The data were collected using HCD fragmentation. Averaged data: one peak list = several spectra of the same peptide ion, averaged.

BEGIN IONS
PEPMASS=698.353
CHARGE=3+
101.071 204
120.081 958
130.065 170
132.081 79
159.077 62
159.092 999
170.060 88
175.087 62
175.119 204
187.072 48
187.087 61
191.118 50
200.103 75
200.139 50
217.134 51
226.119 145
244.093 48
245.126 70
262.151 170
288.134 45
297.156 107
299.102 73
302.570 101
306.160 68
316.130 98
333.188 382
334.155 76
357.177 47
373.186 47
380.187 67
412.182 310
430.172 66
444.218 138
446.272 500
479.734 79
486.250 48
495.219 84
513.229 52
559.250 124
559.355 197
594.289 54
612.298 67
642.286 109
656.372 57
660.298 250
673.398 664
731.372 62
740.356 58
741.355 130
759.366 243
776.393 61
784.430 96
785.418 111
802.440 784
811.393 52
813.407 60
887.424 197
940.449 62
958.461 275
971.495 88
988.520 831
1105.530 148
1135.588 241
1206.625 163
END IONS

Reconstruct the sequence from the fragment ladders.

The precursor's neutral mass is 2092.037 Da, given m/z 698.353 and charge 3+.

y-ion ladder, read starting at the C-terminus, from H2O plus a proton (19.018):
y1 175.119: +156.101 = R
y2 262.151: +87.032 = S
y3 333.188: +71.037 = A
y4 446.272: +113.084 = L/I
y5 559.355: +113.083 = L/I
y6 673.398: +114.043 = N
y7 802.440: +129.042 = E
y8 988.520: +186.080 = W
y9 1135.588: +147.068 = F
y10 1206.625: +71.037 = A
Interval from the last y ion to the full peptide (MH+): 886.42 = a gap of unknown composition

Take a proton (1.007) as the start and read the b series from the N-terminus:
b2 245.126: +244.119 = possibly F + P, or L/I + M
b3 373.186: +128.060 = Q
b? 559.250: +186.064 = possibly W, or A + D, or E + G
b? 660.298: +101.048 = T
b? 759.366: +99.068 = V
b? 887.424: +128.058 = Q
b? 958.461: +71.037 = A
b? 1105.530: +147.069 = F

Result: <gap 244.119>Q<gap 186.064>TVQAFWENLLASR, incomplete where a mass is shown. L is written for L/I.

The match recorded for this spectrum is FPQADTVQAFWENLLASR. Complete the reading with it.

244.119 = FP (calculated 244.121)
186.064 = AD (calculated 186.064)
Whole peptide: calculated 2092.038 Da, measured 2092.037.

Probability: 98%
Annotated peaks:
101.071 Q immonium
120.081 F immonium
159.077 internal AS
159.092 W immonium
175.119 y1
187.072 internal AD
200.103 internal QA
217.134 a2
226.119 internal PQ
244.093 internal EN
245.126 b2
262.151 y2
288.134 internal WE-CO
297.156 internal PQA
306.160 internal FW-CO
316.130 internal WE
333.188 y3
334.155 internal FW
357.177 internal ENL
373.186 b3
412.182 internal PQAD
430.172 internal WEN
446.272 y4
486.250 y8-NH3(2+)
513.229 internal PQADT
559.250 b5
559.355 y5
612.298 internal PQADTV
642.286 b6-H2O
656.372 y6-NH3
660.298 b6
673.398 y6
731.372 a7
741.355 b7-H2O
759.366 b7
784.430 y7-H2O
785.418 y7-NH3
802.440 y7
887.424 b8
940.449 b9-H2O
958.461 b9
971.495 y8-NH3
988.520 y8
1105.530 b10
1135.588 y9
1206.625 y10